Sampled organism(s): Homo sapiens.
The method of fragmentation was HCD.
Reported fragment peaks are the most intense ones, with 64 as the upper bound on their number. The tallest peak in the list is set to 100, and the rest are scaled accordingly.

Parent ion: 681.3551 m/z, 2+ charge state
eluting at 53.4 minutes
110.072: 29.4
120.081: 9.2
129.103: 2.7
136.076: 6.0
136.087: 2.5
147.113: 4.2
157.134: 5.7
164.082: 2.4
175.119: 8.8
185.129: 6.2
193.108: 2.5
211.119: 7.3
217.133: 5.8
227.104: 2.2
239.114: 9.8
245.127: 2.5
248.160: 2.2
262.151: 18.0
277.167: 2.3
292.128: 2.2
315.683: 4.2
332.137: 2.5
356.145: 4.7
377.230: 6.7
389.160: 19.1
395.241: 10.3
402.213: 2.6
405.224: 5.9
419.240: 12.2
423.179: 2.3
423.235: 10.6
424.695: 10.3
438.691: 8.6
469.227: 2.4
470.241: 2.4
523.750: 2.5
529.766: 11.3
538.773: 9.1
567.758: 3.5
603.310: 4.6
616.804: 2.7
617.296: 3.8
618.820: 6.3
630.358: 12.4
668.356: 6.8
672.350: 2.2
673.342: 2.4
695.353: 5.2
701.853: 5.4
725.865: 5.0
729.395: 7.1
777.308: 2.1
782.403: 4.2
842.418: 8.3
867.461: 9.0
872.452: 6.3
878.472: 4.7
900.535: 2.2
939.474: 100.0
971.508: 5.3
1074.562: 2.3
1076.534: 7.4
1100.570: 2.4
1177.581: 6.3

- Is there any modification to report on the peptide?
  No, nothing to report.

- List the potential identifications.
  ALTHPFFEPFR, 99%

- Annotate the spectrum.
  939.47 is y7 | 110.07 is Imm-H | 419.24 is y3 | 529.77 is y8-H2O^2 | 423.24 is b4 | 395.24 is a4 | 239.11 is internal TH | 120.08 is Imm-F | 538.77 is y8^2 | 175.12 is y1 | 842.42 is y6 | 1076.53 is y8 | 211.12 is internal TH-CO | 1177.58 is y9 | 185.13 is b2 | 405.22 is b4-H2O | 217.13 is internal PF-CO | 157.13 is a2 | 695.35 is y5 | 402.21 is y3-NH3 | 245.13 is internal PF | 470.24 is y7^2 | 672.35 is prec-H2O^2 | 227.10 is internal EP